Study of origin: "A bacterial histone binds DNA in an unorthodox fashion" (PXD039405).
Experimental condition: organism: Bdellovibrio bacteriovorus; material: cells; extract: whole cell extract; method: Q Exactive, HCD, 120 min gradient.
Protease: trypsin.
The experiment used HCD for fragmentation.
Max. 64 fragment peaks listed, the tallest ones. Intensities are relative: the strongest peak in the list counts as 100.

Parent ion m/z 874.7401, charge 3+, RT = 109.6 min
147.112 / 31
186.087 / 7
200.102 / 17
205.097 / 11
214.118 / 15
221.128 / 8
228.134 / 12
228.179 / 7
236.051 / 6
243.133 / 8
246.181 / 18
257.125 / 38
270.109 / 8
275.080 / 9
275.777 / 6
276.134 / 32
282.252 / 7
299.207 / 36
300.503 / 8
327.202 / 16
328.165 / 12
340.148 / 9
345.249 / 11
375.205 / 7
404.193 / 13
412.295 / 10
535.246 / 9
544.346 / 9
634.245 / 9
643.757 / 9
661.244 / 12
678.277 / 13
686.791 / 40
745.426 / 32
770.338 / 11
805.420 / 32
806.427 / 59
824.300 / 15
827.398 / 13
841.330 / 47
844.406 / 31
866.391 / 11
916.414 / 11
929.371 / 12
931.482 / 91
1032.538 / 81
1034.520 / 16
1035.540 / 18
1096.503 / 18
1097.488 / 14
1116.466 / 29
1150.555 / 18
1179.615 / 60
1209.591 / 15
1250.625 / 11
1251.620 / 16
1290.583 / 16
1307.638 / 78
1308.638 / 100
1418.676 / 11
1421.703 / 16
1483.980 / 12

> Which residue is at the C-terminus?
That is lysine (K).

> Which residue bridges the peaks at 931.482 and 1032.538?
The step is 101.056; threonine (T) has residue mass 101.048 and matches it.

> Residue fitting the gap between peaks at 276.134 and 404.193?
Observed difference: 128.059. Matching residue: glutamine (Q). Residue mass: 128.059.

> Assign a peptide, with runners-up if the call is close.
{"FGAQNC[Carbamidomethyl]YFQAQGAFTGENSAQVVK": "very high, 99%"}

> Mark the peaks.
1308.638,y13 isotope
931.482,y9
1032.538,y10
1307.638,y13
1179.615,y11
841.330,b7
257.125,GAQ internal
276.134,b3
745.426,y7
147.112,y1
1116.466,b9
246.181,y2
200.102,AQ internal
1251.620,y12 isotope
824.300,b7-NH3
678.277,b6
404.193,b4
661.244,b6-NH3
228.134,QV internal
205.097,b2
1250.625,y12
345.249,y3
1418.676,y14-NH3
544.346,y5
275.080,NC[Carbamidomethyl] internal
186.087,QG internal
Likely interfering peptide: VGGLLGTDQTPYGIAER [z=2] - b3 214.118, b4 327.202, y7 805.420, y9 1034.520